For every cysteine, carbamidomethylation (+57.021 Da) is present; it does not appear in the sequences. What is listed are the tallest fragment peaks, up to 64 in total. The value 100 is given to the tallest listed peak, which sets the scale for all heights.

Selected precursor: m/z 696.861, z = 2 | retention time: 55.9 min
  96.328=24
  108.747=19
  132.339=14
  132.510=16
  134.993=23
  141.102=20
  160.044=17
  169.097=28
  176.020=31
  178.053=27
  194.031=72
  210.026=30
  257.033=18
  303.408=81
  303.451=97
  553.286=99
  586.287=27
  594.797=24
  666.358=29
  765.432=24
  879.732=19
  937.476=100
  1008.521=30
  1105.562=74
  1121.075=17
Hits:
#1 VSTPAGDVYSLAGR: strong, 90%
Mods: none | Formula: C60H97N17O21 | Monoisotopic mass: 1391.7045 Da | Matched intensity: 42% | Backbone bonds with an ion: 5 of 13
Peaks accounted for: b2-H2O 169.10, y11 2+ 553.29, y12-H2O 2+ 594.80, y6 666.36, y7 765.43, y9 937.48, y10 1008.52, y11 1105.56

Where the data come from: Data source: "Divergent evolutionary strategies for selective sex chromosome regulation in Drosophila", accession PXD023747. The sample material stems from Drosophila virilis. Sample details: treatment: FLAG-only control pull-down; extract: anti-FLAG affinity purification, on-bead tryptic digest. The protease used was trypsin. The fragmentation method was HCD, and the measurements were made on Q Exactive HF.